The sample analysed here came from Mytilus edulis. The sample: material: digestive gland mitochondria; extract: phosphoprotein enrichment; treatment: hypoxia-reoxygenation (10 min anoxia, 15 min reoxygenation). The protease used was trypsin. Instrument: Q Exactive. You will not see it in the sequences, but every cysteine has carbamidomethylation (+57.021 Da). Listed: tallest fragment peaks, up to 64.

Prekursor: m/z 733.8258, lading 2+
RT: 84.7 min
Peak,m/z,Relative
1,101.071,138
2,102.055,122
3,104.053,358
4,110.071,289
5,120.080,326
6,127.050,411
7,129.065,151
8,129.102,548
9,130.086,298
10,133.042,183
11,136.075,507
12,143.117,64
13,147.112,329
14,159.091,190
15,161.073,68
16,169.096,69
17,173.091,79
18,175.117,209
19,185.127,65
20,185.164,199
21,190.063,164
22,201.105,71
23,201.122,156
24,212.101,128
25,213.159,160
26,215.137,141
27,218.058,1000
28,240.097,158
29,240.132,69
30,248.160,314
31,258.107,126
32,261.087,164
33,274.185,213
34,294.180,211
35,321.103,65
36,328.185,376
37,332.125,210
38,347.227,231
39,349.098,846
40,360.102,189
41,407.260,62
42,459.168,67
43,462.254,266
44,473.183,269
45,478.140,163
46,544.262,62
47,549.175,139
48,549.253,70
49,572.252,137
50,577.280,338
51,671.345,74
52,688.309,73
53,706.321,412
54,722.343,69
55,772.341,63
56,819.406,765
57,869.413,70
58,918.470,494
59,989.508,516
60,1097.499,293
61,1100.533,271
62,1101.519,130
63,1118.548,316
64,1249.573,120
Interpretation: CGMEAVIEDDVTK
Conf.: 99%
Mods: only the fixed ones; Error: -4.0 ppm; Matched intensity: 66%; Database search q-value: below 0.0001; Measured neutral mass: 1465.637 Da; Order not fixed by the main ion series: C1-G2
Interpreted peaks:
147.11 → y1
248.16 → y2
347.23 → y3
462.25 → y4
577.28 → y5
706.32 → y6
819.41 → y7
918.47 → y8
989.51 → y9
1118.55 → y10
218.06 → b2
349.10 → b3
478.14 → b4
549.18 → b5
129.10 → y1-18
130.09 → y1-17
688.31 → y6-18
1100.53 → y10-18
1101.52 → y10-17
133.04 → a1
190.06 → a2
321.10 → a3
185.16 → int VI-28
201.12 → int VT
213.16 → int VI
261.09 → int ME
332.13 → int MEA
360.10 → int EDD
459.17 → int EDDV
473.18 → int IEDD
102.06 → imm E
104.05 → imm M